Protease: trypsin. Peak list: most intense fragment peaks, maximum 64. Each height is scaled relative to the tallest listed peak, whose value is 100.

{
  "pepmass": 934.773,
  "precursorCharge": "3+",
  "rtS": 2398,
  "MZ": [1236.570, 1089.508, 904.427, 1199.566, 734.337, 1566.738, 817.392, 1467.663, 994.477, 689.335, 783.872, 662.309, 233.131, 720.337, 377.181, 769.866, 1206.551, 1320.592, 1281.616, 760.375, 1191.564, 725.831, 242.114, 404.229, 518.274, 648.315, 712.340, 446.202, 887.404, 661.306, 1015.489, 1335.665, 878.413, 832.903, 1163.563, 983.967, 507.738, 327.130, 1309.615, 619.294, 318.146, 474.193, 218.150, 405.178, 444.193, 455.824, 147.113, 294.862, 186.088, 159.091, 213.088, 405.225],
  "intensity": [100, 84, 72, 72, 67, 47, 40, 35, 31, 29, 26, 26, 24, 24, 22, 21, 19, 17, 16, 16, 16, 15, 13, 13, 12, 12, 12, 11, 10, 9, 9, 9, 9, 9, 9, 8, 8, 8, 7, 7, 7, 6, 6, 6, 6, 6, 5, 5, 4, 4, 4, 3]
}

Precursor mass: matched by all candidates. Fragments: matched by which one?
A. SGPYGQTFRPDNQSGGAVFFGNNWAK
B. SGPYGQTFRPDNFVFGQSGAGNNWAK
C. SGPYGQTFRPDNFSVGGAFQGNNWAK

B (SGPYGQTFRPDNFVFGQSGAGNNWAK). The b and y ion matches total 12 for A, 20 for B and 15 for C.

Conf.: confident, 99%
Fragment assignments: 147.113: y(1); 159.091: W immonium; 186.088: int GQ; 213.088: int PD; 218.150: y(2); 242.114: b(3); 318.146: int GPY; 327.130: int PDN; 377.181: a(4); 404.229: y(3); 405.178: b(4); 405.225: int TFR; 444.193: b(5)-H2O; 446.202: int PYGQ; 507.738: y(10)-H2O++; 518.274: y(4); 689.335: y(6); 720.337: int PDNFVF; 725.831: b(13)-NH3++; 734.337: b(13)++; 760.375: y(7); 783.872: b(14)++; 817.392: y(8); 887.404: y(9)-NH3; 904.427: y(9); 994.477: b(9); 1089.508: y(11); 1199.566: y(22)++; 1206.551: b(11); 1236.570: y(12); 1320.592: b(12); 1467.663: b(13); 1566.738: b(14)